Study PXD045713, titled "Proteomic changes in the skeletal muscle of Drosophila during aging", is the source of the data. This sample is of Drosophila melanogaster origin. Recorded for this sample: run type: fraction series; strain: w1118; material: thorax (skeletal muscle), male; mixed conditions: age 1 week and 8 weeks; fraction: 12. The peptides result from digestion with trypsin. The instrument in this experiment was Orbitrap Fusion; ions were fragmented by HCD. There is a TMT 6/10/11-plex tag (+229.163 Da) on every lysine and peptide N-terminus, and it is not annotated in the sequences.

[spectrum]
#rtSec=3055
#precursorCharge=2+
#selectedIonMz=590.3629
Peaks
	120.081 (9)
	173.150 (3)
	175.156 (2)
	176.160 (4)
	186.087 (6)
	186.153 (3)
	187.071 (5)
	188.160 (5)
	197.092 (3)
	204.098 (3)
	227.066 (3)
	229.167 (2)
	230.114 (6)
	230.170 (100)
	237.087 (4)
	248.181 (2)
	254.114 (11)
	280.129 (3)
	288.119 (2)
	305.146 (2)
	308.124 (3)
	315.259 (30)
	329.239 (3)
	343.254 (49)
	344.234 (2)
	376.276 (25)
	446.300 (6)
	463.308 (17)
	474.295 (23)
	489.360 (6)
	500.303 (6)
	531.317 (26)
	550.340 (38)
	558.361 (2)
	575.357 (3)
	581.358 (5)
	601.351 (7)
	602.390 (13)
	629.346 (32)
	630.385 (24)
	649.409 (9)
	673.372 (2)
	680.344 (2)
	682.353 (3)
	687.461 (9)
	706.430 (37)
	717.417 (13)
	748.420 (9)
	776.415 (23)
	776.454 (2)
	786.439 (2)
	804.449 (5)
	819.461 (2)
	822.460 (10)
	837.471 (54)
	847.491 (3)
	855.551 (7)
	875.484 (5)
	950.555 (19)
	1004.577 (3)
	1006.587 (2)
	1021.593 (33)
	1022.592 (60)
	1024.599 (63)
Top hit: LMGVSSK - 99%
PTMs: only the fixed ones; Calculated monoisotopic mass: 1178.7099 Da; Precursor mass error: +1.2 ppm; Bonds covered: 6 of 6; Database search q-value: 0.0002; From protein: Protein still life, isoform SIF type 1 (sif, P91621); Location: 1712-1718; Order taken from the database: none
Identified fragments: {"whole tag": 230.170, "y6": 837.471, "b1": 343.254, "y3": 550.340, "y5": 706.430, "a1": 315.259, "b3": 531.317, "y1": 376.276, "b4": 630.385, "b2": 474.295, "y2": 463.308, "a4": 602.390, "b5": 717.417, "y4": 649.409, "a2": 446.300, "parent-18^2+": 581.358, "b6": 804.449, "b6-18": 786.439, "y6-18": 819.461, "a6": 776.454}